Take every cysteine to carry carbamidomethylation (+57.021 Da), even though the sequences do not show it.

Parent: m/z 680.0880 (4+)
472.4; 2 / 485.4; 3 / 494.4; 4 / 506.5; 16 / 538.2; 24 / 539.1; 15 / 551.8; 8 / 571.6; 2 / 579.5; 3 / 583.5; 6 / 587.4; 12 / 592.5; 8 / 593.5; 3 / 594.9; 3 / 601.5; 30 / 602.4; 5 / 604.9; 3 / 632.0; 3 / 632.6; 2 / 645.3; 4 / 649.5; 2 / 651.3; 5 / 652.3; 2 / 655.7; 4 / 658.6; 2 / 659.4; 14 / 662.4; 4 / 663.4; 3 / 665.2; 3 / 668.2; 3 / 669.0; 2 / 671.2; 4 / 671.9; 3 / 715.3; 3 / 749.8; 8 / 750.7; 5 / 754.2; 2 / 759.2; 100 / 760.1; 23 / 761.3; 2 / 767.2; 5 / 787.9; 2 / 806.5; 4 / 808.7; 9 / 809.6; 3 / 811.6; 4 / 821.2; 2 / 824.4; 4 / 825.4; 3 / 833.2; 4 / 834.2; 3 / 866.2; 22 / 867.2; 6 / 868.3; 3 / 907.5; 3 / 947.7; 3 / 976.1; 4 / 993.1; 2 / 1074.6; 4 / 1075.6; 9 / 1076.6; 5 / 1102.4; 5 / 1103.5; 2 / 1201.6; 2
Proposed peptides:
1. YHMSTFGYDVPIREDGDYVLVLK: 0.99
PTMs: none | Calculated monoisotopic mass: 2716.3207 Da | Error: +0.8 ppm | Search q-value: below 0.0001 | Precursor neutral mass: 2716.323 Da | Order not fixed by the main ion series: Y1-F6, P11-Y18, L20-K23
Assigned peaks:
472.4 → y4
506.5 → y13^3
571.6 → y5
601.5 → b10^2
759.2 → y13^2
767.2 → b6
808.7 → y14^2
824.4 → b7
866.2 → y15^2
1102.4 → b9
1103.5 → b9 13C
1201.6 → b10

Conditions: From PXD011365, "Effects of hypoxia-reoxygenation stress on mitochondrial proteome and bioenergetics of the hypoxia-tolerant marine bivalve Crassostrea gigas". Organism of origin: Magallana gigas. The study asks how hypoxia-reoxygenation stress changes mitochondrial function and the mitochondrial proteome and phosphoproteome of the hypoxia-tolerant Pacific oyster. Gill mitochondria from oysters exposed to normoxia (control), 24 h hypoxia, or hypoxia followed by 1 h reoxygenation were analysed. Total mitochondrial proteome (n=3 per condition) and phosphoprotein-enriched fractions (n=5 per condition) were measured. Enzymatic digestion was performed using trypsin. The fragment scans are low resolution (about ±0.5 m/z).